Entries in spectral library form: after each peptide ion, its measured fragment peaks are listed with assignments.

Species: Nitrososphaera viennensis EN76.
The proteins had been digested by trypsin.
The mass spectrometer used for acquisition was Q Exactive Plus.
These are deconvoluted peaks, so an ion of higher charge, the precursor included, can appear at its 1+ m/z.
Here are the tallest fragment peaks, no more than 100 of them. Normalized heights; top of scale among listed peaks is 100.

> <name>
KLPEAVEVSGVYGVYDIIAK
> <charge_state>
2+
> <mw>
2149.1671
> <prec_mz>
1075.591
M/Z	Relative [%]	annotation
181.134	1.3
197.165	2.3
199.108	7.5	PE-CO internal
201.124	1.4	y2-NH3
211.071	2.5
214.190	1.5	a2
218.150	33.5	y2
223.163	1.4
224.176	1.6	b2-H2O
227.102	27.7	PE internal
229.118	1.8	VE internal
242.186	6.5	b2
244.129	1.3	VSG internal
258.110	1.9
279.097	3.3	YD internal
288.119	4.4
298.141	60.9	PEA internal
320.161	1.7	GVY internal
331.234	29.1	y3
369.213	16.4
378.165	1.3	VYD internal
381.214	4.7
392.182	4.8	YDI internal
397.208	45.2	PEAV internal
407.195	1.3	SGVY internal
411.223	2.3	LPEA internal
427.180	1.7
435.185	5.4	GVYD internal
444.317	21.5	y4
468.283	7.8	b4
472.244	1.6
480.243	1.5
498.254	1.8
508.238	3.3
510.294	2.9
511.323	4.6	a5
522.291	2.5	b5-NH3
526.250	37.5	PEAVE internal
539.318	6.6	b5
548.274	3.6
559.346	9.0	y5
563.285	7.2
597.322	5.3
598.248	9.9
610.392	8.4	a6
617.292	1.4
621.361	3.7	b6-NH3
625.319	27.8	PEAVEV internal
638.390	15.9	b6
662.352	1.2
712.347	6.5
714.892	3.9	b14++
722.411	19.8	y6
739.425	2.5
767.431	15.4	b7
769.376	6.0
791.394	1.2
821.479	1.3	y7
838.505	2.3	a8
840.442	1.9
841.372	5.2
866.495	19.2	b8
868.432	7.9
869.447	2.2
878.498	22.5	y8
926.453	1.2
953.530	5.5	b9
954.481	3.0
1010.553	3.7	b10
1031.516	3.1
1041.559	35.9	y9
1067.556	1.9
1109.627	12.2	b11
1110.617	7.9
1140.619	7.1	y10
1187.596	2.5
1197.652	35.0	y11
1272.689	11.0	b12
1284.684	87.7	y12
1329.704	15.9	b13
1383.750	42.6	y13
1428.761	8.3	b14
1465.681	1.5
1466.701	2.4
1495.769	2.7	y14-NH3
1512.796	63.4	y14
1578.760	3.5
1591.837	1.3	b15
1611.866	24.1	y15
1682.892	18.7	y16
1706.860	24.6	b16
1811.945	1.6	y17
1819.953	8.5	b17
1821.935	1.6
1908.995	45.7	y18
1909.021	10.0
1933.031	3.0	b18
2022.079	4.7	y19
2092.050	13.5
2150.176	100.0	parent
Match confidence: confident

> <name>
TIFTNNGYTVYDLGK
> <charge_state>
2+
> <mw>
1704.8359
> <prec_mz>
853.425
M/Z	Relative [%]	annotation
120.081	42.3	immonium F
129.102	12.8	y1-H2O
130.086	2.3	y1-NH3
136.076	6.4	immonium Y
142.123	3.0
147.113	7.0	y1
169.097	1.4
172.214	1.2
176.107	2.8
177.794	1.3
183.150	1.3
186.124	2.1	y2-H2O
187.144	100.0	a2
201.124	1.4	TV internal
203.085	4.2
203.734	1.2
204.134	23.9	y2
211.144	1.3
212.848	1.2
215.139	45.6	b2
216.098	3.8	TN internal
221.128	9.7	FT-CO internal
223.393	4.3
228.134	2.0
229.094	1.5	NN internal
231.114	3.1	FT-H2O internal
231.798	1.2
249.123	4.6	FT internal
284.124	3.0
314.112	1.5
317.218	14.2	y3
347.120	1.2
362.208	4.2	b3
430.214	1.4
432.246	11.6	y4
504.318	1.4
533.202	2.1
557.447	1.2
595.308	24.0	y5
694.379	9.1	y6
795.429	10.2	y7
958.488	3.5	y8
959.474	2.7
1015.507	15.8	y9
1049.492	3.2
1129.566	3.8
1177.632	2.0
1227.575	1.8
1243.595	6.9	y11
1344.642	18.4	y12
1491.707	15.9	y13
Match confidence: confident